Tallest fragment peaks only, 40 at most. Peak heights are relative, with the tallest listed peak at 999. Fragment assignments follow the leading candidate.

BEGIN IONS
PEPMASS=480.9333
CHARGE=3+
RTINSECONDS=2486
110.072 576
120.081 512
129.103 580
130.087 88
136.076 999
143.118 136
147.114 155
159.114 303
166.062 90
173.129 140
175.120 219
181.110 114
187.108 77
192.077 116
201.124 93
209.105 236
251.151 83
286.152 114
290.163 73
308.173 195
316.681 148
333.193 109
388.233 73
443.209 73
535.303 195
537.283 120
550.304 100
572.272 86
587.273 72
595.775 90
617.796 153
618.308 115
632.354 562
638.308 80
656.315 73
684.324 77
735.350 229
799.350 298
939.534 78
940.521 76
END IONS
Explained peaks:
110.072: H immonium
120.081: F immonium
143.118: a(2)
175.120: y(1)
290.163: b(3)-H2O
308.173: b(3)
316.681: y(5) 2+
388.233: y(3)
535.303: y(4)
550.304: b(5)
632.354: y(5)
Match: GLHLEMKPFNVR - almost certain
Chemical formula: C65H105N19O16S
Monoisotopic mass: 1439.7707 Da
Precursor mass error: +5.1 ppm
Source protein: NADPH-dependent 1-acyldihydroxyacetone phosphate reductase (AYR1, P40471)
Location: 170-181
Protein's organism: Saccharomyces cerevisiae
Residues the ladder does not order: G1-H3, L4-E5, M6-K7, N10-V11

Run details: Sample species: Saccharomyces cerevisiae. Recorded for this sample: material: mitochondria; genotype: fmp40 deletion; method: Orbitrap Exploris 480, DDA positive mode. The digesting enzyme was trypsin. The data were collected using HCD fragmentation.